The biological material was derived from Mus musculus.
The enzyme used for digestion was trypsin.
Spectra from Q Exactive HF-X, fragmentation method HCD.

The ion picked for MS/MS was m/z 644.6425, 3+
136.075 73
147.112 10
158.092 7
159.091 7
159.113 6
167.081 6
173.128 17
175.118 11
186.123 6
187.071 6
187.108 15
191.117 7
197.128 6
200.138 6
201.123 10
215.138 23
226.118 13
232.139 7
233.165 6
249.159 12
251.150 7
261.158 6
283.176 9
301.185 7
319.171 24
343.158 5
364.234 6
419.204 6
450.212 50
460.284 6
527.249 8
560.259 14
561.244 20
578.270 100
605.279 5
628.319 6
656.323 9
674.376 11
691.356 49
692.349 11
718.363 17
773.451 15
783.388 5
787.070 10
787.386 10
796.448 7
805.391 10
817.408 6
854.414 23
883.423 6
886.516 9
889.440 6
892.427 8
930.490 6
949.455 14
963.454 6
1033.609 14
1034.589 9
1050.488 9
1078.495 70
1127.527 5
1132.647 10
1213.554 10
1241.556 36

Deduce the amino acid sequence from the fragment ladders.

Precursor record: m/z 644.6425 | charge 3+ | neutral mass 1930.906 Da.

y-ion series, C-terminus onward, starting at 19.018 (water plus a proton):
y1 175.118: +156.100 = R
y2 232.139: +57.021 = G
y3 319.171: +87.032 = S
y4 450.212: +131.041 = M
y5 578.270: +128.058 = Q
y6 691.356: +113.086 = L/I
y7 854.414: +163.058 = Y
y? 1127.527: +273.113 = a gap (could be S + W, in either order)
Delta mass, final y ion to intact peptide (MH+): 804.39 = unidentified residues

b ions, from the N-terminus, starting at a proton (1.007):
b? 419.204: +418.197 = unidentified residues
b? 605.279: +186.075 = W
b? 718.363: +113.084 = L/I
b? 805.391: +87.028 = S
b? 892.427: +87.036 = S
b? 949.455: +57.028 = G
b? 1078.495: +129.040 = E
b? 1241.556: +163.061 = Y

Together the steps give [418.197 Da]WLSSGEYLQMSGR, with each open stretch written as its mass. Any L could be I.

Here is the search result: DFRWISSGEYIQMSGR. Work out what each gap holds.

- DFR: calculated 418.196, observed 418.197
Total: 1930.900 Da calculated, 1930.906 Da from the precursor.

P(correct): 99%
Interpreted peaks:
136.08 → immonium Y
158.09 → y1-NH3
159.09 → immonium W
173.13 → internal IS-CO
175.12 → y1
187.07 → internal GE
201.12 → internal IS
232.14 → y2
319.17 → y3
419.20 → b3
450.21 → y4
560.26 → y5-H2O
561.24 → y5-NH3
578.27 → y5
605.28 → b4
691.36 → y6
718.36 → b5
787.39 → b6-H2O
805.39 → b6
854.41 → y7
892.43 → b7
949.46 → b8
1078.50 → b9
1127.53 → y10
1213.55 → a10
1241.56 → b10